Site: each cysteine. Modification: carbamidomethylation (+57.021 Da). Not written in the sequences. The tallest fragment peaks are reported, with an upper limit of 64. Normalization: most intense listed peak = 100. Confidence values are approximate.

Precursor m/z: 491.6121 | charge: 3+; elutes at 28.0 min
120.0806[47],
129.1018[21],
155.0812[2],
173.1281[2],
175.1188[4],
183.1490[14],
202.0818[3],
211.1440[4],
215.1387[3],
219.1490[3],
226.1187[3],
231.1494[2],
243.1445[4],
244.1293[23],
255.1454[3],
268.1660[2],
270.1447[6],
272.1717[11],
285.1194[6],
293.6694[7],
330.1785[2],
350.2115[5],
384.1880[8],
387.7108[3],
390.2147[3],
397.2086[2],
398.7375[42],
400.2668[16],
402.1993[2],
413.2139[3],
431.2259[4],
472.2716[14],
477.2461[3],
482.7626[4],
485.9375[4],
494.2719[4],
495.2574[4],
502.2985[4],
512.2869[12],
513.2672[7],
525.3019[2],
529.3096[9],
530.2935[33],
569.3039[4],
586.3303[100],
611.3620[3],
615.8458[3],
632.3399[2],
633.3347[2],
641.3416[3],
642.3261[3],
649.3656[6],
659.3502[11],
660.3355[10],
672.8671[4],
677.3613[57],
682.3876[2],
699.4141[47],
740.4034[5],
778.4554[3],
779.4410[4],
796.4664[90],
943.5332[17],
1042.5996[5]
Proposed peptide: KNSTVFPLGEKPR
Assignment confidence: almost certain
Modified residues: none; Bond coverage: 12 of 12; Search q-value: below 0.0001; Protein match: Uncharacterized protein (KIW84_055685, A0A9D4WZ95); Protein positions: 56-68; Species: Pisum sativum; Precursor neutral mass: 1471.814 Da; Order taken from the database: none
Assignments:
- 120.0806: immonium F
- 175.1188: y1
- 183.1490: int PL-CO
- 202.0818: int NS
- 211.1440: int PL
- 226.1187: b2-NH3
- 243.1445: b2
- 255.1454: y2-NH3
- 268.1660: int PLG
- 272.1717: y2
- 293.6694: y5++
- 330.1785: b3
- 350.2115: y6++
- 387.7108: b7++
- 397.2086: int PLGE
- 398.7375: y7++
- 400.2668: y3
- 402.1993: int NSTV
- 413.2139: b4-H2O
- 431.2259: b4
- 472.2716: y8++
- 485.9375: precursor-NH3+++
- 502.2985: a5
- 512.2869: b5-H2O
- 513.2672: b5-NH3
- 525.3019: int PLGEK
- 529.3096: y4
- 530.2935: b5
- 569.3039: y5-NH3
- 586.3303: y5
- 615.8458: y11++
- 641.3416: b12-NH3++
- 649.3656: a6
- 659.3502: b6-H2O
- 660.3355: b6-NH3
- 672.8671: y12++
- 677.3613: b6
- 682.3876: y6-NH3
- 699.4141: y6
- 778.4554: y7-H2O
- 779.4410: y7-NH3
- 796.4664: y7
- 943.5332: y8
- 1042.5996: y9

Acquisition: Organism: Lathyrus oleraceus. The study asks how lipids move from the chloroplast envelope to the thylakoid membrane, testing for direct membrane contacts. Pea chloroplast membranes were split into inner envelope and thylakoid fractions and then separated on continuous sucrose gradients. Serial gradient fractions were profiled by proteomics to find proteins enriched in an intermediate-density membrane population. Sample conditions: material: chloroplast membrane fraction; extract: sucrose gradient membrane fraction, in-gel tryptic digest. Digested with trypsin. Instrument | Orbitrap Eclipse.